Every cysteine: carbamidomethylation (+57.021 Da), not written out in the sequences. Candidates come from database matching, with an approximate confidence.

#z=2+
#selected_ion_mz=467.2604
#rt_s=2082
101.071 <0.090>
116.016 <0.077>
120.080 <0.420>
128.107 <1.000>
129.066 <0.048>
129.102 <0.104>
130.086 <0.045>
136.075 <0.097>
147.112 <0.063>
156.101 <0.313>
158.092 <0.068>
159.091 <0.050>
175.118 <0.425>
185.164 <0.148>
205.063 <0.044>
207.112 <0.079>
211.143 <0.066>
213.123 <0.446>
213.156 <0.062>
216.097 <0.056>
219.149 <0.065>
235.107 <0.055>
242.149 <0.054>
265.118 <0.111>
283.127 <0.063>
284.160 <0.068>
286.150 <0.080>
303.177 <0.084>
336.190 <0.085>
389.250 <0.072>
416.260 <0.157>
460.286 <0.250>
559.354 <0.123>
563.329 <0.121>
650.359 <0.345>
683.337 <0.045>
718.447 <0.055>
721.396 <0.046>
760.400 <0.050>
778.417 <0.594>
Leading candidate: [+42.0106]-IGASFLQR (99%)
PTMs: acetylation on the N-terminus; Calculated mass: 932.5080 Da; Precursor error: -1.8 ppm; Backbone bonds with an ion: 7 of 7; From protein: Aspartate aminotransferase, mitochondrial (GOT2, P00505); Location: 140-147; Order taken from the database: none
Annotated peaks: 128.107 [a1], 778.417 [y7], 213.123 [b2], 175.118 [y1], 120.080 [imm. F], 650.359 [y5], 156.101 [b1], 416.260 [y3], 563.329 [y4], 101.071 [imm. Q], 303.177 [y2], 286.150 [y2-NH3], 207.112 [int(SF-CO)], 284.160 [b3], 158.092 [y1-NH3], 216.097 [int(GAS)], 235.107 [int(SF)], 242.149 [int(LQ)], 760.400 [y7-H2O], 129.066 [int(GA)], 721.396 [y6]

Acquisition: The sample was taken from Homo sapiens. Conditions of this sample: run type: fraction series; material: post-mortem brain tissue; clinical group: dementia; fraction: ERLIC fraction 04. The sample was digested using trypsin. Tandem mass spectra were obtained by HCD.